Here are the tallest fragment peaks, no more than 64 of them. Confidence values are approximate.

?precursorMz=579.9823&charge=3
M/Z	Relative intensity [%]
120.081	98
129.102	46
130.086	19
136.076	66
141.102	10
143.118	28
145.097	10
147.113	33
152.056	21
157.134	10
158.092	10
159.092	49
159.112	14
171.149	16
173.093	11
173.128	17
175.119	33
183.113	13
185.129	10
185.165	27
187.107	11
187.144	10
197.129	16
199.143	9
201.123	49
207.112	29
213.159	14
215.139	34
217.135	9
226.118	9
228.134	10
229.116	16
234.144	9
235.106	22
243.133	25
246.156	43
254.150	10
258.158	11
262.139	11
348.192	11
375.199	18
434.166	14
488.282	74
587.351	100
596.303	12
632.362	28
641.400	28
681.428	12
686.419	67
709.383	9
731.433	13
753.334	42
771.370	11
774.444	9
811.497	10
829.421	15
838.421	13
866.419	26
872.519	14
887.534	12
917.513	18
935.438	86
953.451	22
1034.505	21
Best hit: [Carbamidomethyl]-LLHDC[Carbamidomethyl]GLSVVVLEAR
P(correct): 0.40
Alternatives: LLH[Carbamidomethyl]DC[Carbamidomethyl]GLSVVVLEAR 0.15; LLHD[Carbamidomethyl]C[Carbamidomethyl]GLSVVVLEAR 0.05
Neutral mass: 1736.925 Da
Fragment ions for the first candidate:
y1: 175.12
y2: 246.16
y3: 375.20
y4: 488.28
y5: 587.35
y6: 686.42
y8: 872.52
b6: 753.33
b7: 866.42
b8: 953.45
y1-NH3: 158.09
b8-H2O: 935.44
b9-H2O: 1034.51
a1: 143.12
a7: 838.42

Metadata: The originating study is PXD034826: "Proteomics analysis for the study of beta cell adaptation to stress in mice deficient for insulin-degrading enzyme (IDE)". The sample material stems from Mus musculus. Conditions of this sample: strain: NOD; material: pancreatic islets. Proteins were cut into peptides with trypsin. Acquisition instrument: timsTOF. The peak lists were processed by MaxQuant, which moves fragments of known charge to their 1+ m/z.